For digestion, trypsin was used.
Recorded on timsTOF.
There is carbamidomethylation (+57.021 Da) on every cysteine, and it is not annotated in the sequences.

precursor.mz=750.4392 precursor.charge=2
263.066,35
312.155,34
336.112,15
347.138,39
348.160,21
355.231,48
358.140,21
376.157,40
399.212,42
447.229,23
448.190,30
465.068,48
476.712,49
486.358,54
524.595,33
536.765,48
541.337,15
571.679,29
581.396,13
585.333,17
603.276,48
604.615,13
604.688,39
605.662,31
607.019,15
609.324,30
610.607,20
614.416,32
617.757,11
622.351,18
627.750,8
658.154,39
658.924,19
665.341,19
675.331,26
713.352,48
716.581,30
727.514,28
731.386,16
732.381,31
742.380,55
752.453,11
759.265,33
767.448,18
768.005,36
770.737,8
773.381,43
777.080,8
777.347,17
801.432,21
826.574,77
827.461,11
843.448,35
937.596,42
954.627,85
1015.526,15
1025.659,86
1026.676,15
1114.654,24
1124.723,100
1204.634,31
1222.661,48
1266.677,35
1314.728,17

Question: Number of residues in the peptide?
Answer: Residues: 13.

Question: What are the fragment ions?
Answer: 263.066 = b2, 312.155 = b3-CH4SO, 348.160 = a3, 355.231 = int(LQI), 358.140 = b3-H2O, 376.157 = b3, 486.358 = y4, 614.416 = y5, 727.514 = y6, 773.381 = b7, 826.574 = y7, 937.596 = y8-NH3, 954.627 = y8, 1025.659 = y9, 1124.723 = y10, 1222.661 = b11-H2O

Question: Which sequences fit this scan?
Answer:
1) M[Oxidation]DIVAQVLQILLK [0.99]

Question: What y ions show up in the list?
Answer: y4, y5, y6, y7, y8, y9 and y10.

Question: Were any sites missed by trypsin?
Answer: None were missed.

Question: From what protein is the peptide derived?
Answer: Cullin-1 (LOC112446327, A0AAA9TP30), residues 624 to 636.